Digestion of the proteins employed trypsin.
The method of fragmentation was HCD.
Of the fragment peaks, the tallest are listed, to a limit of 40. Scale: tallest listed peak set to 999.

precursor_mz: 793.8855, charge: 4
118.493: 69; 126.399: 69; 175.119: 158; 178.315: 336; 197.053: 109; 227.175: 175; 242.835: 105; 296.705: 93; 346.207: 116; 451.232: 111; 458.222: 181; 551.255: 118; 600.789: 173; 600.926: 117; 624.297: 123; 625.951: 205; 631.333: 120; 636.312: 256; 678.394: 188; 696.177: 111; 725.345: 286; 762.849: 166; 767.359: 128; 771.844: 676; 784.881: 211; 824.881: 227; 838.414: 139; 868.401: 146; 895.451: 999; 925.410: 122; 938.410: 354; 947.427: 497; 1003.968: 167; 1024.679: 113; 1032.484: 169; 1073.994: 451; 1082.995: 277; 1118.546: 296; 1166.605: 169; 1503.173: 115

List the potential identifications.
RYTVEHEWVAFDDSTGLGTIGITDYAQK, 0.99

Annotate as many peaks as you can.
346.207 y3 +AQK
624.297 y5 +DY
725.345 y6 +T
838.414 y7 +I
895.451 y8 +G
1166.605 y11 +GTI
458.222 b7++
551.255 b8++ +W
600.789 b9++ +V
636.312 b10++ +A
767.359 b12++ +FD
824.881 b13++ +D
868.401 b14++ +S
947.427 b16++ +TG
1003.968 b17++ +L
1032.484 b18++ +G
1082.995 b19++ +T
631.333 y12-H2O++
938.410 b16-H2O++
1073.994 b19-H2O++